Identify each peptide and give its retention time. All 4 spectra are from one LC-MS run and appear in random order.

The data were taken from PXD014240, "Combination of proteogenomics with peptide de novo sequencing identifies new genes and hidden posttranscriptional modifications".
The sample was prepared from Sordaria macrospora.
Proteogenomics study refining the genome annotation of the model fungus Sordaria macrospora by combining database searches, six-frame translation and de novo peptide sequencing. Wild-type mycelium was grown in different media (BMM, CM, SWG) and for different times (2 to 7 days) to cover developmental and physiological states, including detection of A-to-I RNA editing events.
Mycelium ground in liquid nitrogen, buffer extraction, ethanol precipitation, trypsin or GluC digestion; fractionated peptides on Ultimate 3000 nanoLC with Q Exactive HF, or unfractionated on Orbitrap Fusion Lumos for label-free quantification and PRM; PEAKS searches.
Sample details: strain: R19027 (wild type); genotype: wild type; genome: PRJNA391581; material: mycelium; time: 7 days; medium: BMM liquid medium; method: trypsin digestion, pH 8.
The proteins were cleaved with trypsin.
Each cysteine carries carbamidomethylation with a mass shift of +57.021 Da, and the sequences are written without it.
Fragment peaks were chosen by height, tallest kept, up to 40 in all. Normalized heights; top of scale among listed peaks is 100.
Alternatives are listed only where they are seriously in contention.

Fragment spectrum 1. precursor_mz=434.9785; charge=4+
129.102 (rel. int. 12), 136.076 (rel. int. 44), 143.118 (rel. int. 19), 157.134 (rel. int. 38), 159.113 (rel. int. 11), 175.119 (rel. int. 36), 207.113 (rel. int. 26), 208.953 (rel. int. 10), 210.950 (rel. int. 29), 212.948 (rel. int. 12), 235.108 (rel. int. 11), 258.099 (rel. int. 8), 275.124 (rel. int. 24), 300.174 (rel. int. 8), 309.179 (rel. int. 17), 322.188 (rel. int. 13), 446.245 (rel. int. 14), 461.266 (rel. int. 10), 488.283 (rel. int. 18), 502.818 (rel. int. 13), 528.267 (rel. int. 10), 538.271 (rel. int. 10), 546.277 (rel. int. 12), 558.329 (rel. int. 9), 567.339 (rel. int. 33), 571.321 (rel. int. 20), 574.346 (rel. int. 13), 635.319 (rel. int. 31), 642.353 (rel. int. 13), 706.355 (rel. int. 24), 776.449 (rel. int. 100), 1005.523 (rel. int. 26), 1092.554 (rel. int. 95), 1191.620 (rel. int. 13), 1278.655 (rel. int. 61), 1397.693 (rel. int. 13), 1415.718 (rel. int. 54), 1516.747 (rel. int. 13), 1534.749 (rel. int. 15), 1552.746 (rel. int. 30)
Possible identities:
1. ALHHSVSNN(+0.98)GQIFRR (0.98)
Explained peaks: 157.13 is a2 | 175.12 is y1 | 275.12 is HH internal | 322.19 is b3 | 446.25 is y7^2 | 461.27 is y3-17 | 528.27 is b5-18 | 538.27 is y9-17^2 | 546.28 is b5 | 574.35 is y4-17 | 776.45 is y6 | 1005.52 is y8 | 1092.55 is y9 | 1191.62 is y10 | 1278.66 is y11 | 1397.69 is y12-18 | 1415.72 is y12 | 1534.75 is y13-18
tR = 10.4 min

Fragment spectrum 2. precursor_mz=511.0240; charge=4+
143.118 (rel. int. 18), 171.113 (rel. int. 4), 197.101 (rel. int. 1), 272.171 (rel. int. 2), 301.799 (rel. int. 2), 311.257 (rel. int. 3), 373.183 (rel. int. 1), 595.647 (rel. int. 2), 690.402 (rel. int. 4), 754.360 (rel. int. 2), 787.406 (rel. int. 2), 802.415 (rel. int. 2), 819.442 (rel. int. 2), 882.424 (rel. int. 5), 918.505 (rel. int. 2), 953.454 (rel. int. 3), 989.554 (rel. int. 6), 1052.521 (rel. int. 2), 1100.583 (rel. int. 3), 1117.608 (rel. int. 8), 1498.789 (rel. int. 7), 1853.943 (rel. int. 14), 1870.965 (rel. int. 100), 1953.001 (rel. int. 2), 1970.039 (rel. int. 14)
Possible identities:
1. AVSERPFHQAVEYVRPR (0.99)
Explained peaks: 143.12 is a2 | 171.11 is b2 | 272.17 is y2 | 373.18 is SER internal | 690.40 is y5 | 787.41 is b7 | 802.42 is y6-17 | 819.44 is y6 | 918.51 is y7 | 989.55 is y8 | 1052.52 is b9 | 1100.58 is y9-17 | 1117.61 is y9 | 1498.79 is y12 | 1853.94 is y15-17 | 1870.97 is y15 | 1953.00 is y16-17 | 1970.04 is y16
tR = 28.3 min

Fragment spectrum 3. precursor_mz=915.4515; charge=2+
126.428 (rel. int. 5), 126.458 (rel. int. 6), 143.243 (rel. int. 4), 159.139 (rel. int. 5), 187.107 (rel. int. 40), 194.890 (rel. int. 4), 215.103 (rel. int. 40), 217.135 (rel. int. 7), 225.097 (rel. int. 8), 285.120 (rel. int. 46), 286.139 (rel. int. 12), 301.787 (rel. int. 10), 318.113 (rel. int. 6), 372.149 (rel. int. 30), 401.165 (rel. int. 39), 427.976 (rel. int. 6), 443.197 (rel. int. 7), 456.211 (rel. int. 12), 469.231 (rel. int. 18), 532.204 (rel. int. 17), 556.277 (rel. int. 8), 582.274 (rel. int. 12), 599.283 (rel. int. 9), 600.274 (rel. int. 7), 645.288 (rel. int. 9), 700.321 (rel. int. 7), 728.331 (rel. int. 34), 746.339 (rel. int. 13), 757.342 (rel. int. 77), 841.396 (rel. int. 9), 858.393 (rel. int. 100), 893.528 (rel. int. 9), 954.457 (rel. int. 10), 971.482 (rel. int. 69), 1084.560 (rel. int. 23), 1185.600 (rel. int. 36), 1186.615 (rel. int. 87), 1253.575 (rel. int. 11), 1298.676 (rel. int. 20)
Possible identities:
1. DVADMLTLLTGTNLSHE (0.99)
Explained peaks: 187.11 is a2 | 215.10 is b2 | 225.10 is SH internal | 285.12 is y2 | 286.14 is b3 | 318.11 is ADM internal | 372.15 is y3 | 401.17 is b4 | 532.20 is b5 | 599.28 is y5 | 645.29 is b6 | 700.32 is y6 | 728.33 is b7-18 | 746.34 is b7 | 757.34 is y7 | 841.40 is b8-18 | 858.39 is y8 | 954.46 is y9-17 | 971.48 is y9 | 1084.56 is y10 | 1185.60 is y11 | 1298.68 is y12
tR = 111.3 min

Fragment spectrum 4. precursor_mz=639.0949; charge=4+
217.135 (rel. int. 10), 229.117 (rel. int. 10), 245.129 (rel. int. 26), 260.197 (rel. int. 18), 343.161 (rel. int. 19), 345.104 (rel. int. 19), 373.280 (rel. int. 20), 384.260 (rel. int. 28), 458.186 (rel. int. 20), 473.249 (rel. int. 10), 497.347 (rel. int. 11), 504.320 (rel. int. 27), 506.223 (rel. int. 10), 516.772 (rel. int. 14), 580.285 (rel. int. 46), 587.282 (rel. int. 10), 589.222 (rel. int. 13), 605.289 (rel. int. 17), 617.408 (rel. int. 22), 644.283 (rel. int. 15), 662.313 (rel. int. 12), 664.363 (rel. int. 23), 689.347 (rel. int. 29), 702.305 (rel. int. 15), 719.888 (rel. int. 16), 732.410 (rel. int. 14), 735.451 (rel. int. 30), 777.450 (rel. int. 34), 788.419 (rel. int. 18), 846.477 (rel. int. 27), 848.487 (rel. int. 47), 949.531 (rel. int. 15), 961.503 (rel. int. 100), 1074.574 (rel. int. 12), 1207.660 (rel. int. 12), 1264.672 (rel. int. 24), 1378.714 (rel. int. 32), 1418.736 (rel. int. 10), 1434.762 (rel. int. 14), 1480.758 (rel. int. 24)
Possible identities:
1. AAKIITHPNFNGNTLDNDIMLIK (0.99)
Explained peaks: 217.14 is IM-28 internal | 229.12 is LD internal | 245.13 is IM internal | 260.20 is y2 | 343.16 is LDN internal | 345.10 is DND internal | 373.28 is y3 | 384.26 is b4 | 458.19 is LDND internal | 497.35 is b5 | 504.32 is y4 | 617.41 is y5 | 644.28 is PNFNGN internal | 735.45 is b7 | 788.42 is b15-17^2 | 846.48 is y7 | 961.50 is y8 | 1074.57 is y9 | 1207.66 is b11 | 1264.67 is b12 | 1378.71 is b13
tR = 58.5 min